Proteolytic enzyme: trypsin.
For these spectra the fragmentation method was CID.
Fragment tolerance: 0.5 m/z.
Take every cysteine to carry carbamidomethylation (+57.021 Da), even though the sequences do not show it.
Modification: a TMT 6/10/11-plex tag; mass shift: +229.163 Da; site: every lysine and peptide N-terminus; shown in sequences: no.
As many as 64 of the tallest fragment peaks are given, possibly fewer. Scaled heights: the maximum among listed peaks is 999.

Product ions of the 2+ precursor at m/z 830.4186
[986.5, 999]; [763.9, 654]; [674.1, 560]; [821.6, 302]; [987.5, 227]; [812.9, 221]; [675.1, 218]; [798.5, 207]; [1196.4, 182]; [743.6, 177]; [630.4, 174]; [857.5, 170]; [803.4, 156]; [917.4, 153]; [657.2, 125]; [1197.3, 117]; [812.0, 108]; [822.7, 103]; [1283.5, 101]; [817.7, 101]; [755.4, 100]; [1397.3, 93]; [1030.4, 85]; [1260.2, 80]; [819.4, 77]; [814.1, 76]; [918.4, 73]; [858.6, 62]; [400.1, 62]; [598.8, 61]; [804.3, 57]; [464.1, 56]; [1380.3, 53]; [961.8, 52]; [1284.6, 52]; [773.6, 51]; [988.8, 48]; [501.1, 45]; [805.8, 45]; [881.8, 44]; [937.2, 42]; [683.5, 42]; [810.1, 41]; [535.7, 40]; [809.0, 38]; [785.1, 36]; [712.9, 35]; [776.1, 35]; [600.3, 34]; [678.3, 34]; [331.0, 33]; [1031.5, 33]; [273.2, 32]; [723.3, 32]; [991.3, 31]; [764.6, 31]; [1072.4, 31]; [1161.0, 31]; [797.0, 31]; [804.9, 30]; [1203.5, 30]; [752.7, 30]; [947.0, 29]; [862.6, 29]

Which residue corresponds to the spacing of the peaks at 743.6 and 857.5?
The gap equals 113.9 and corresponds to asparagine (N), which has a residue mass of 114.0.

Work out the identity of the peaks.
464.1 → y4
674.1 → y6 +PL
803.4 → y7 +E
917.4 → y8 +N
1030.4 → y9 +L
1260.2 → y11 +TE
400.1 → b2 +AV
501.1 → b3 +T
630.4 → b4 +E
743.6 → b5 +L
857.5 → b6 +N
986.5 → b7 +E
1196.4 → b9 +PL
1283.5 → b10 +S
657.2 → y6-NH3
273.2 → a1
821.6 → precursor-H2O(2+)
675.1 → y6 M+1
804.3 → y7 M+1
858.6 → b6 M+1
918.4 → y8 M+1
987.5 → b7 M+1
1031.5 → y9 M+1
1197.3 → b9 M+1
1284.6 → b10 M+1

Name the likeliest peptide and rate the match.
  AVTELNEPLSNED, probability 99%

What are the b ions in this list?
b2, b3, b4, b5, b6, b7, b9 and b10.

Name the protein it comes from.
14-3-3 protein eta (YWHAH, Q04917, Homo sapiens), residues 29 to 41; the same sequence is also encoded elsewhere (other genes: 1).

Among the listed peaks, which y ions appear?
y4, y6, y7, y8, y9 and y11.